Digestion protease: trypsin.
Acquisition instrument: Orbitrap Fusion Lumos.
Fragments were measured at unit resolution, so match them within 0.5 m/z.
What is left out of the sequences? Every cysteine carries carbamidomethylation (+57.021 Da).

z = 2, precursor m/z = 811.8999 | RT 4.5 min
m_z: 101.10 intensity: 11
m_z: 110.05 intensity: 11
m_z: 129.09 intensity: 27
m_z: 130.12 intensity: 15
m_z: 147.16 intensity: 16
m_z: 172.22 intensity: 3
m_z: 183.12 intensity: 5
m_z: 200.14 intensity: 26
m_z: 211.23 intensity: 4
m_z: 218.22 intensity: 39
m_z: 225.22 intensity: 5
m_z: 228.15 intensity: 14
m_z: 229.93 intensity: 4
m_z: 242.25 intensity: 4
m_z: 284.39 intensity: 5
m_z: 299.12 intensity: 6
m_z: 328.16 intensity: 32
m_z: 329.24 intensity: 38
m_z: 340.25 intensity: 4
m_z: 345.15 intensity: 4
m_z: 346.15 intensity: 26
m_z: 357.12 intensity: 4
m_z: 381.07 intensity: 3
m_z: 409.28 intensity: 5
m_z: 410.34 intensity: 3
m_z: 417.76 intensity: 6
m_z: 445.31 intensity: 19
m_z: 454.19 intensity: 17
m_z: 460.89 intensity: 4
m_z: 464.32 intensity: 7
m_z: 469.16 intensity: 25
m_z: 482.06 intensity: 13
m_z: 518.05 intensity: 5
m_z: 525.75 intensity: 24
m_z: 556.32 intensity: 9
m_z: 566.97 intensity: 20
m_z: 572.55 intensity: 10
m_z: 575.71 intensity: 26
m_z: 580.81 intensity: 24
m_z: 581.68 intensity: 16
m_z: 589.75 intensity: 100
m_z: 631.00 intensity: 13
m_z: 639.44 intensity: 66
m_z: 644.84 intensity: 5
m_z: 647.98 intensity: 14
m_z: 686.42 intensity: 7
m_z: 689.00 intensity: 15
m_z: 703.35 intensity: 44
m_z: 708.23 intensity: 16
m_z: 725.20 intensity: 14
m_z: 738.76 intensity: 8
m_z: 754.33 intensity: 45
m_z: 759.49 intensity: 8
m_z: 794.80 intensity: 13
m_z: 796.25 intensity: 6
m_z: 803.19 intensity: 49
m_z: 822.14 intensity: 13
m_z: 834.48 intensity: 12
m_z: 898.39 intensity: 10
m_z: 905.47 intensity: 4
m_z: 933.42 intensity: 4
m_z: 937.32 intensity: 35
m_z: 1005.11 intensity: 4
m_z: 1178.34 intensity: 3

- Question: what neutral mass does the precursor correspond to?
  By the relation M = (m/z − 1.00728) × 2, M is 1621.785 Da.

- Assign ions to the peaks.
  147.16 -> y1+ +K | 218.22 -> y2+ +A | 346.15 -> y3+ +Q | 445.31 -> y4+ +V | 686.42 -> y6+ +IQ | 898.39 -> y8+ +PD | 754.33 -> y13++ | 345.15 -> b3+ +DND | 482.06 -> b4+ +H | 725.20 -> b6+ +SR | 937.32 -> b8+ +PD | 525.75 -> b9++ +I | 589.75 -> b10++ +Q | 639.44 -> b11++ +V | 703.35 -> b12++ +Q | 129.09 -> y1-H2O+ | 200.14 -> y2-H2O+ | 329.24 -> y3-NH3+ | 556.32 -> y5-NH3+ | 464.32 -> b4-H2O+ | 708.23 -> b6-NH3+ | 454.19 -> a4+ | 328.16 -> y3-H2O+ or b3-NH3+ | 803.19 -> precursor-H2O++ | 110.05 -> imm. H

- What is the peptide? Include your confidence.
  DNDHSRPDIQVQAK [confident, 99%]

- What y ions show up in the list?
  y1, y2, y3, y4, y6, y8 and y13.

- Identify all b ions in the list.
  b3, b4, b6, b8, b9, b10, b11 and b12.

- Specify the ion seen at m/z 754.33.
  The peak at m/z 754.33 is y13++: the last 13 residues (NDHSRPDIQVQAK), charge 2+.